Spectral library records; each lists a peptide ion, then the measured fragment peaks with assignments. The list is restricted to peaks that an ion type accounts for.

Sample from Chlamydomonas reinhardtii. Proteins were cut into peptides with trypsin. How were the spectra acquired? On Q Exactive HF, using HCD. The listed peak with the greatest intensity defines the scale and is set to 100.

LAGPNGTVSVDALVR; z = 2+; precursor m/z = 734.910
127.087 22 int GP-CO
155.081 21 int GP
157.134 19 a2
175.119 35 y1
185.130 19 b2
212.103 31 int PN
242.150 10 b3
269.123 20 int GPN
274.186 7 y2
326.145 8 int GPNG
387.271 7 y3
436.218 9 b5-NH3
458.309 39 y4
493.242 9 b6-NH3
573.335 20 y5
605.335 14 y12-H2O^2
614.340 20 y12^2
633.841 9 y13-H2O^2
634.341 22 y13-NH3^2
642.847 7 y13^2
672.403 20 y6
759.436 100 y7
858.505 61 y8
959.553 30 y9
998.557 7 y10-H2O
1016.574 54 y10
1130.611 23 y11
1284.691 11 y13
Posterior probability: 99%

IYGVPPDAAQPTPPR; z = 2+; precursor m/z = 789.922
136.076 19 Imm-Y
143.082 5 int AA
175.119 12 y1
197.129 6 int VP
249.160 36 a2
277.154 44 b2
334.175 59 b3
369.222 5 y3
405.249 17 a4
433.243 5 b4
525.268 7 y10^2
567.322 13 y5
573.798 100 y11^2
837.454 12 y8
1049.519 12 y10
1146.592 75 y11
1302.660 7 y13
Posterior probability: 99%

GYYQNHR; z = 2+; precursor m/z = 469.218
101.071 7 Imm-Q
110.072 11 Imm-H
112.087 4 Imm-R-NH3
136.076 100 Imm-Y
157.108 2 y1-H2O
158.092 5 y1-NH3
175.119 29 y1
193.097 61 a2
221.092 7 b2
269.129 6 y4-NH3^2
292.129 3 int YQ
295.151 3 y2-NH3
312.178 9 y2
350.662 2 y5-NH3^2
359.175 9 y5^2
409.195 4 y3-NH3
426.216 13 y3
440.707 2 y6^2
536.270 3 y4-H2O
537.253 7 y4-NH3
554.280 25 y4
700.314 7 y5-NH3
717.343 29 y5
Posterior probability: 99%

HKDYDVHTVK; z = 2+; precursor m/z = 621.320
110.072 100 Imm-H
129.102 38 y1-H2O
130.086 5 y1-NH3
147.113 15 y1
221.104 2 int HT-H2O
237.135 3 int VH
239.114 4 int HT
246.181 8 y2
248.150 11 b2-H2O
266.161 15 b2
320.171 3 int VHT-H2O
338.182 4 int VHT
347.229 9 y3
363.176 3 b3-H2O
381.189 2 b3
448.206 9 b7^2
466.278 3 y4-H2O
484.288 7 y4
489.725 17 b8-H2O^2
498.730 11 b8^2
539.261 4 b9-H2O^2
548.265 3 b9^2
552.790 3 y9^2
565.346 3 y5-H2O
583.357 8 y5
612.312 6 prec-H2O^2
659.279 7 b5
758.348 6 b6
861.448 4 y7
895.400 2 b7
958.464 6 y8-H2O
976.473 17 y8
1086.552 2 y9-H2O
1104.567 7 y9
Posterior probability: 99%